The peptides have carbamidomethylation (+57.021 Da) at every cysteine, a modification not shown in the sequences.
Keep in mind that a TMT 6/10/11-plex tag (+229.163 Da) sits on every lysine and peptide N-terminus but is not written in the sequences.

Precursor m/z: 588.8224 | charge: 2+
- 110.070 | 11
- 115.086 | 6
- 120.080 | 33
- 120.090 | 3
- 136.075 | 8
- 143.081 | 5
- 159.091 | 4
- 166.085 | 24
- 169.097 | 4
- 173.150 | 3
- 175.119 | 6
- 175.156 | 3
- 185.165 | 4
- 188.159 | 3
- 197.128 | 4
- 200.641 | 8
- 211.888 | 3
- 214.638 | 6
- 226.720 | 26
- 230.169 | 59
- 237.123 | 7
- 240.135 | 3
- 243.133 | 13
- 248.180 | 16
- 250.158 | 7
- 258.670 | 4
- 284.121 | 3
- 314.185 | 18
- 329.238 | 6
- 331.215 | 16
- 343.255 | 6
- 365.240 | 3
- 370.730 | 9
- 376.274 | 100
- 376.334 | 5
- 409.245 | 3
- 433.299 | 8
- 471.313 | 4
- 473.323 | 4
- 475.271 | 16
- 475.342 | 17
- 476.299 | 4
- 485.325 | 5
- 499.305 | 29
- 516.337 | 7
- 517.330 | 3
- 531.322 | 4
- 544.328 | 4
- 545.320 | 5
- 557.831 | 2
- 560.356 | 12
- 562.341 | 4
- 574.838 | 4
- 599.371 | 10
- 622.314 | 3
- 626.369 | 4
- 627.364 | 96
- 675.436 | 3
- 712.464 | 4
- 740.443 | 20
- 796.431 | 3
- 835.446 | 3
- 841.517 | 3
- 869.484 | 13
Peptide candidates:
  TPAQLEAAF, 0.99
Formula: C51[13C]4H86N11[15N]O16
Calculated mass: 1175.6389 Da
Share of listed intensity explained: 42%
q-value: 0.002
Residues whose order the peaks leave open: P2-A3
Fragment matches:
627.364	b4
230.169	tag ion
120.080	imm. F
499.305	b3
166.085	y1
740.443	b5
331.215	b1
869.484	b6
599.371	a4
237.123	y2
471.313	a3

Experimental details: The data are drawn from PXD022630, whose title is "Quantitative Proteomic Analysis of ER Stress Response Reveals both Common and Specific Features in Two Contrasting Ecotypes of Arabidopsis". Source organism: Arabidopsis thaliana. The digest was prepared with trypsin. Instrument: Q Exactive; fragmentation: HCD.